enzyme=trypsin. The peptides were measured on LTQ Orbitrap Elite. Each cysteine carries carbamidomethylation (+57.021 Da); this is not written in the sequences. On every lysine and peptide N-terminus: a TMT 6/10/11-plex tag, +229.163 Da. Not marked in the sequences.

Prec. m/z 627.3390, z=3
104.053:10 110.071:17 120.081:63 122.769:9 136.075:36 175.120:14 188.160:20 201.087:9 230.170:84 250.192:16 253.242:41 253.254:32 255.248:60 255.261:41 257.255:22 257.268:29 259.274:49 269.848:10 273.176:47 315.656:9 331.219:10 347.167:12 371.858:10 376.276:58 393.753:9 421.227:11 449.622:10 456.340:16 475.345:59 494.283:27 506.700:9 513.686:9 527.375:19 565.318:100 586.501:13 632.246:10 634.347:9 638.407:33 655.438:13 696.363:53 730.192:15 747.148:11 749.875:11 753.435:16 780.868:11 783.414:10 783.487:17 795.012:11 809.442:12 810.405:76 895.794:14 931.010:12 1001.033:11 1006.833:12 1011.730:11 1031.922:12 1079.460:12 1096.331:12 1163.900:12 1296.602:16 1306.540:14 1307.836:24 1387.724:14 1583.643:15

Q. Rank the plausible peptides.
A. TYAMNFGLDYVK (very high, 99%)

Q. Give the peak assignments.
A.
ion	m/z
M immonium	104.053
F immonium	120.081
Y immonium	136.075
whole tag	230.170
b1+	331.219
y1+	376.276
y2+	475.345
b2+	494.283
b3+	565.318
y3+	638.407
b4+	696.363
y4+	753.435
b5+	810.405

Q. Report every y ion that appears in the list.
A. y1, y2, y3 and y4.

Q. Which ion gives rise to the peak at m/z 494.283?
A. m/z 494.283 is identified as b2+, representing the first 2 residues (TY), charge 1+.